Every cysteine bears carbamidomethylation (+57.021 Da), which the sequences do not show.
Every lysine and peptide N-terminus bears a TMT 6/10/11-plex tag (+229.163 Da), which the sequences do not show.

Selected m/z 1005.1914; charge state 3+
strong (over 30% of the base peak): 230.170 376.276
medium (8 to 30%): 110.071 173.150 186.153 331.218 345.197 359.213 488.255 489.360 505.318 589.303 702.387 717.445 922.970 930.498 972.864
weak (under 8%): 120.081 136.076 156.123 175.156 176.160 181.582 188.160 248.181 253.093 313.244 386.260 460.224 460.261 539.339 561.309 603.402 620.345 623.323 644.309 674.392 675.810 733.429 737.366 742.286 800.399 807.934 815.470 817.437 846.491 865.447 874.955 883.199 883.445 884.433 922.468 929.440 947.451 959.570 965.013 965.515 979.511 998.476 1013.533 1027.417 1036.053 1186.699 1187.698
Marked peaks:
y1	376.276
y2	489.360
y3	603.402
y4	717.445
y5	846.491
y6	959.570
y8	1186.699
b1	359.213
b2	488.255
b3	589.303
b4	702.387
b5	815.470
b6	930.498
b7-H3PO4	1013.533
b10-H3PO4(2+)	807.934
b11-H3PO4(2+)	865.447
b12-H3PO4(2+)	922.468
a1	331.218
a2	460.261
a3	561.309
a4	674.392
intact tag	230.170
b12-H3PO4(2+) isotope	922.970
y8 isotope	1187.698
ID: EETLIDT(ph)KEDDNLIENNIK (0.99)
Chemical formula: C118[13C]12H217N27[15N]3O48P; Calculated monoisotopic mass: 3012.5513 Da; Precursor error: +0.4 ppm; Backbone bonds with an ion: 13 of 18; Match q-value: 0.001; Protein's organism: Plasmodium falciparum; Measured neutral mass: 3012.552 Da

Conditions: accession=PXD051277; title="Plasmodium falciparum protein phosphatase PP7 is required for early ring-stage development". Sample species: Plasmodium falciparum 3D7. Saponin-lysed schizont pellets, urea lysis, LysC/trypsin digestion, TMT10plex labelling and pooling, SMOAC (TiO2 then Fe-NTA) phosphopeptide enrichment, basic reversed-phase fractionation; Orbitrap Eclipse with HCD MS2 or SPS-MS3 acquisition. Sample details: strain: 3D7 DiCre PP7-HA:loxP; material: schizonts (saponin-lysed parasite pellet); medium: RPMI 1640 with Albumax II in human erythrocytes; extract: SMOAC phosphopeptide enrichment, basic reversed-phase fractionation; tmt channels: vehicle (DMSO) vs rapamycin-induced PP7 disruption, 5 each; fraction: fraction 4. Cleaved with trypsin. Fragmentation by HCD; spectra measured on Orbitrap Eclipse.